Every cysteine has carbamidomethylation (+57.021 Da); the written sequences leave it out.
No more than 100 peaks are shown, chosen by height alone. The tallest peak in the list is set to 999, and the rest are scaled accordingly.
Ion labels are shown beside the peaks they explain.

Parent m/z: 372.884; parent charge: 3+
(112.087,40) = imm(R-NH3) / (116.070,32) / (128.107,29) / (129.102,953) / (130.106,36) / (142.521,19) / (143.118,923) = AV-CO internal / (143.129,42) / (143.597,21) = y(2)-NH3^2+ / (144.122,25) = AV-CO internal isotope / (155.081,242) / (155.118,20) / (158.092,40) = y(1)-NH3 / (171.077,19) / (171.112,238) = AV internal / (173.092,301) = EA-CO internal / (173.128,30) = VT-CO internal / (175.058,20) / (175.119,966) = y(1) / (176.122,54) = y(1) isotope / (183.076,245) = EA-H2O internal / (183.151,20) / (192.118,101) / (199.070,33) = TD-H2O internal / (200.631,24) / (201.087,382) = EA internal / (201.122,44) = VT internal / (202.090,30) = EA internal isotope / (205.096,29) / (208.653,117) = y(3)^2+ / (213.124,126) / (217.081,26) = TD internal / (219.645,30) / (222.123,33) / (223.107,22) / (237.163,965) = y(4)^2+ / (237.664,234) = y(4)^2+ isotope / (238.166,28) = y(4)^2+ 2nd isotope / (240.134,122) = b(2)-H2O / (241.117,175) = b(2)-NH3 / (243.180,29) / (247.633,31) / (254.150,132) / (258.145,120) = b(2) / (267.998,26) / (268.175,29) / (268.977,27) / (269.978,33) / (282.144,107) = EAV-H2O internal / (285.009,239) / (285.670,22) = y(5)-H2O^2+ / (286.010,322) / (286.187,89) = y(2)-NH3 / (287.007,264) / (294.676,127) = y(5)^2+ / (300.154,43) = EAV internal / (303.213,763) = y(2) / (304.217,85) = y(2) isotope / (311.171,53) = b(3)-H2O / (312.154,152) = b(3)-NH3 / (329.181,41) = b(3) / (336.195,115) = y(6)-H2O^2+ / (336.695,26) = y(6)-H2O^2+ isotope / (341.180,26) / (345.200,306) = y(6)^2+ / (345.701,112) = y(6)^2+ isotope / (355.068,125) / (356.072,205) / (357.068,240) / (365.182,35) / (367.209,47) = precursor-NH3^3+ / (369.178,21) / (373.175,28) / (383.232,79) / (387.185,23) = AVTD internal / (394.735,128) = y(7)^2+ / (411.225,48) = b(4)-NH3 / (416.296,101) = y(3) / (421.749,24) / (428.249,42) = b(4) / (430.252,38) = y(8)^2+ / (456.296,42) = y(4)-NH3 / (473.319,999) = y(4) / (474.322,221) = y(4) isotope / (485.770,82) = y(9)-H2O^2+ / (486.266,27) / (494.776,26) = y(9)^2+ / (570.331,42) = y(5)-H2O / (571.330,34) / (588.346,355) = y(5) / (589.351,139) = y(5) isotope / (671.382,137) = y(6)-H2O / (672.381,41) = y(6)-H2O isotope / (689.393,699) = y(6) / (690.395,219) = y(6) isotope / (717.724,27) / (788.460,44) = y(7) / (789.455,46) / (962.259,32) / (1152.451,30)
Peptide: KEAVTDGLKR
Confidence: high
Matched intensity: 73%
Backbone bonds with an ion: 9 of 9
Protein match: DNA repair protein RAD52 homolog (RAD52, P43351)
Residues: 144-153
Organism: Homo sapiens
Precursor neutral mass: 1115.630 Da
Residues whose order the peaks leave open: none

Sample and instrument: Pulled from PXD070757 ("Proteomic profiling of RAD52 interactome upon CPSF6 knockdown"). Sample: Homo sapiens. Sample details: strain: HEK293T; material: cells; genotype: control shRNA; treatment: RAD52-FLAG bait; extract: anti-FLAG immunoprecipitation. The proteins were cleaved with trypsin. Which instrument and fragmentation? Q Exactive and HCD.